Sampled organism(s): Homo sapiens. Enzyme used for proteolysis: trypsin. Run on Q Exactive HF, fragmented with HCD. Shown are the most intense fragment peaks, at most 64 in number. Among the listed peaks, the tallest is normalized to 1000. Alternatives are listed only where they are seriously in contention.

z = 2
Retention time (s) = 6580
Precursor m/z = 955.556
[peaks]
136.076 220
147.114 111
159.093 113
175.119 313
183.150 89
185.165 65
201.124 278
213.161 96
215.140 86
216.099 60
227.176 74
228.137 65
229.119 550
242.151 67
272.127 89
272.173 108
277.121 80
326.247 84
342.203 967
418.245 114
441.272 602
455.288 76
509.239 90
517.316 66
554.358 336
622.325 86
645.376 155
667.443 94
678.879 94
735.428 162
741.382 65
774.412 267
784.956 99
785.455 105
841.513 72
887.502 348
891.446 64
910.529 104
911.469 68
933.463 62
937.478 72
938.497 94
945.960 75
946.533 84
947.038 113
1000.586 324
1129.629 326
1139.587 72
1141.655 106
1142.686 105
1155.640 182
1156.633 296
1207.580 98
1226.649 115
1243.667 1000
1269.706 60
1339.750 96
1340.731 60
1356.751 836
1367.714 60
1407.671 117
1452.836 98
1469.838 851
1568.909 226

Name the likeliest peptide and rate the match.
DLLVLLNEILEQVKDR (confidence 99%)

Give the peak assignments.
{"1243.667": "y10", "342.203": "b3", "1469.838": "y12", "1356.751": "y11", "441.272": "b4", "229.119": "b2", "887.502": "y7", "554.358": "b5", "1129.629": "y9", "1000.586": "y8", "175.119": "y1", "201.124": "a2", "774.412": "y6", "1568.909": "y13", "735.428": "y12 2+", "645.376": "y5", "1226.649": "y10-NH3", "418.245": "y3", "947.038": "parent-NH3 2+", "785.455": "y13 2+ M+1", "910.529": "b8", "784.956": "y13 2+", "1452.836": "y12-NH3", "1339.750": "y11-NH3", "213.161": "internal LV", "678.879": "y11 2+", "667.443": "b6", "326.247": "internal LLV", "227.176": "internal LL", "841.513": "y14 2+", "517.316": "y4", "228.137": "internal LN", "185.165": "internal LV-CO"}

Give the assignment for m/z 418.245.
Ion: y3. m/z: 418.245. Corresponds to the last 3 residues (KDR), charge 1+.

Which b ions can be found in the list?
b2, b3, b4, b5, b6 and b8.

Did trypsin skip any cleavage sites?
The count is 1, after K14.

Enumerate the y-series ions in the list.
y1, y3, y4, y5, y6, y7, y8, y9, y10, y11, y12, y13 and y14.